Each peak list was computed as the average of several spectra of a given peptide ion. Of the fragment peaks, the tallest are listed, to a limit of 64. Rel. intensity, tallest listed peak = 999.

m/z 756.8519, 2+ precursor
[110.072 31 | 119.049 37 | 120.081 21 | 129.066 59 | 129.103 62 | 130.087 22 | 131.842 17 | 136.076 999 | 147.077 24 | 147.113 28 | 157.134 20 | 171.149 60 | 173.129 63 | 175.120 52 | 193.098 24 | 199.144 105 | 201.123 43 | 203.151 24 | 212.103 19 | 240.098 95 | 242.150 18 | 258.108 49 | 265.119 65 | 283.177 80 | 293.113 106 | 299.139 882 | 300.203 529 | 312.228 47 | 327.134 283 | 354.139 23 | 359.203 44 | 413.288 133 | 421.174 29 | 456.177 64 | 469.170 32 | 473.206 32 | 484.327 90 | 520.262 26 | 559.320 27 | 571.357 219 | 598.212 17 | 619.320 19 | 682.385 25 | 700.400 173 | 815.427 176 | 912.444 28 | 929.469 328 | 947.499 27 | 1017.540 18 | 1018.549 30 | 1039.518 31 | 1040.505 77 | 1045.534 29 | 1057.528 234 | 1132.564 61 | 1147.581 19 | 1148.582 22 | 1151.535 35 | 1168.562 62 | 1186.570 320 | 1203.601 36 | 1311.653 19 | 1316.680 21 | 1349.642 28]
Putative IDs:
  YYEQNDESALPR(+28.03): confident, 99%
Chemical formula: C66H97N17O24
Theoretical neutral mass: 1511.6892 Da
Intensity explained: 80%
Bond coverage: 11 of 11
Taxon: Escherichia coli
Annotation: 136.076: Imm-Y, 203.151: y1, 240.098: internal EQ-H2O, 258.108: internal EQ, 265.119: internal YE-CO, 283.177: y2-NH3, 293.113: internal YE, 299.139: a2, 300.203: y2, 327.134: b2, 413.288: y3, 421.174: internal YEQ, 456.177: b3, 484.327: y4, 520.262: y9-H2O++, 571.357: y5, 682.385: y6-H2O, 700.400: y6, 815.427: y7, 912.444: y8-NH3, 929.469: y8, 1039.518: y9-H2O, 1040.505: y9-NH3, 1057.528: y9, 1168.562: y10-H2O, 1186.570: y10, 1349.642: y11

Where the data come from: Species of origin: Escherichia coli. Peptide fragmentation: HCD.